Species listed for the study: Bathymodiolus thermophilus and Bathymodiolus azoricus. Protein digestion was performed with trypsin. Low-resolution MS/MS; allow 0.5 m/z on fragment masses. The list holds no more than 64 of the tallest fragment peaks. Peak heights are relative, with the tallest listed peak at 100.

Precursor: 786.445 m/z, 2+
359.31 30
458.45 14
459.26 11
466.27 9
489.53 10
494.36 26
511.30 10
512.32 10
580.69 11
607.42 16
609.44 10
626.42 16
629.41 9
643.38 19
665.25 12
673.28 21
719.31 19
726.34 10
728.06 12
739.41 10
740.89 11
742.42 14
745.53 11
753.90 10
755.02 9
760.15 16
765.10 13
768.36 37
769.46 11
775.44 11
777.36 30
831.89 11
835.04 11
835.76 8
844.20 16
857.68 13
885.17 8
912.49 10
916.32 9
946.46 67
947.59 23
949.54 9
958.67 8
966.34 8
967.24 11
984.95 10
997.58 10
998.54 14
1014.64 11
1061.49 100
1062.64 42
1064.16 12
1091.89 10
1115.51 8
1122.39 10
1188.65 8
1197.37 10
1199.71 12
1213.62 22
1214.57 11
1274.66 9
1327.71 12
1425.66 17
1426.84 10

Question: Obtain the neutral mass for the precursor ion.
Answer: By the relation M = (m/z − 1.00728) × 2, M is 1570.875 Da.

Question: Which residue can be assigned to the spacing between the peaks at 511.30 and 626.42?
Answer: The residue matching the gap of 115.12 is aspartate (D), residue mass 115.03.

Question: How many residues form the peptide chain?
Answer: The peptide has 15 residues.

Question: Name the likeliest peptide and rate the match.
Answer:
1) LLANVDGVM[+15.9949]NAVLVK: confident, 99%

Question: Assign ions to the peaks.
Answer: 1061.49 y10, 946.46 y9, 1062.64 y10 isotope, 359.31 y3, 777.36 prec-H2O++, 494.36 b5-NH3, 947.59 y9 isotope, 1213.62 b12, 643.38 y6, 1425.66 b14, 626.42 b6, 458.45 y4, 665.25 b7-H2O, 1327.71 y13-H2O, 1214.57 b12 isotope, 511.30 b5, 512.32 y5-NH3, 912.49 b9-NH3, 1426.84 b14 isotope, 609.44 b6-NH3, 1274.66 y12